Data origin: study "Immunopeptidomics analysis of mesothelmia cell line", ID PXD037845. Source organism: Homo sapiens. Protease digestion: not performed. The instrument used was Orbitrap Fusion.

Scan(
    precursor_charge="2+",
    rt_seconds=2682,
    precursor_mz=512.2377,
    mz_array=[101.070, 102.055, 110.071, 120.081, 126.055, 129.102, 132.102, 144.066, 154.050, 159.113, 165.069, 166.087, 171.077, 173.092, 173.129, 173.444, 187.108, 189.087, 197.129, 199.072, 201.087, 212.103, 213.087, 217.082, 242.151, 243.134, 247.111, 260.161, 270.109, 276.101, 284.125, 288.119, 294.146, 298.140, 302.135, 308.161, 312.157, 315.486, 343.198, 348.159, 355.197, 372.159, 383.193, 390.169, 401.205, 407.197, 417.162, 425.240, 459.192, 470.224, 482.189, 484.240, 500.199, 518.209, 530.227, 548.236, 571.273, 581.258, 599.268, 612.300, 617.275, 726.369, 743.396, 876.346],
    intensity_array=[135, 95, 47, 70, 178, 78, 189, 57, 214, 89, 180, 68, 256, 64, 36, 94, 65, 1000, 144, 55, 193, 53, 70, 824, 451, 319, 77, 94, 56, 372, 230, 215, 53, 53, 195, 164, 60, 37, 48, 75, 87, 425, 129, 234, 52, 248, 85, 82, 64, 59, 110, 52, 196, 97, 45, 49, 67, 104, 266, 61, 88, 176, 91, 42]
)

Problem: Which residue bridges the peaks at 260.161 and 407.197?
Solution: The step is 147.036; methionine (M) with oxidation has residue mass 147.035 and matches it.

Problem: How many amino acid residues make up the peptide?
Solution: The peptide has 9 residues.

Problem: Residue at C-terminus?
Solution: Leucine or isoleucine, L/I.

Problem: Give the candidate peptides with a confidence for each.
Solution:
1) SEAETVM(ox)QL (very high, 99%)

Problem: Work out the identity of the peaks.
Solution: {"101.070": "imm. Q", "102.055": "imm. E", "132.102": "y1", "173.092": "internal-EA-CO", "189.087": "a2", "199.072": "b2-H2O", "201.087": "internal-EA", "217.082": "b2", "242.151": "y2-H2O", "243.134": "y2-NH3", "247.111": "internal-VM(ox)", "260.161": "y2", "270.109": "b3-H2O", "276.101": "internal-M(ox)Q", "284.125": "internal-AET-H2O", "288.119": "b3", "302.135": "internal-AET", "343.198": "y3-CH4SO", "348.159": "internal-TVM(ox)", "390.169": "y3-NH3", "401.205": "internal-AETV", "407.197": "y3", "417.162": "b4", "500.199": "b5-H2O", "518.209": "b5", "599.268": "b6-H2O", "617.275": "b6", "743.396": "y7-CH4SO"}

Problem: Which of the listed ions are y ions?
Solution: y1, y2 and y3.

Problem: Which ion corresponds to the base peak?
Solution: The peak at m/z 189.087 is assigned to a2, which represents the first 2 residues (SE), charge 1+, minus CO.